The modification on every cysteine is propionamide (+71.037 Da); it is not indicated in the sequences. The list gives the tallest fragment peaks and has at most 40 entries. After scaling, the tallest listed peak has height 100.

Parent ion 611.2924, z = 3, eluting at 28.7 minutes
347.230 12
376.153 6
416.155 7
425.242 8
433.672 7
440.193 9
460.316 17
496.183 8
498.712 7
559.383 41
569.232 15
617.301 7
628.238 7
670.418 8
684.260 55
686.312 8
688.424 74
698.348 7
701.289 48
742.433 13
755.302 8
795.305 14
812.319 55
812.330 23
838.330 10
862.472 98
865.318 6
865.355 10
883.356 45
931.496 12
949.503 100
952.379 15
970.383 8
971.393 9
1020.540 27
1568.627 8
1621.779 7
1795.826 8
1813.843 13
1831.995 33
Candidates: {"STHNEDQASCEVLTVK": 0.99}
Modified residues: only the fixed ones; Elemental formula: C74H122N22O30S; Calculated mass: 1830.8418 Da; Error: +7.4 ppm; Backbone bonds with an ion: 10 of 15; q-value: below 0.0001; Protein: Protein phosphatase 1H (PPM1H, Q9ULR3); Protein's organism: Homo sapiens; Measured neutral mass: 1830.855 Da; Residues whose order the peaks leave open: S1-N4, T14-K16
What each peak is: y3 at 347.230, y4 at 460.316, y5 at 559.383, y6 at 688.424, y7 at 862.472, y8 at 949.503, y9 at 1020.540, b4 at 440.193, b5 at 569.232, b6 at 684.260, b7 at 812.319, b8 at 883.356, b9 at 970.383, y6-H2O at 670.418, y8-H2O at 931.496, b8-NH3++ at 433.672, b9-H2O at 952.379, b11-H2O++ at 628.238, HNED internal at 496.183, b9 isotope at 971.393

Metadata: Sample origin: Homo sapiens. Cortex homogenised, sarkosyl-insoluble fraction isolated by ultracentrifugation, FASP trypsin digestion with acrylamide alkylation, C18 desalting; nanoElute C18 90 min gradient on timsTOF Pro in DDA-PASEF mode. Conditions of this sample: material: cerebral cortex; clinical group: Alzheimer disease; extract: sarkosyl-insoluble fraction. Protein digestion was performed with trypsin. Measurements were performed with timsTOF Pro as the instrument.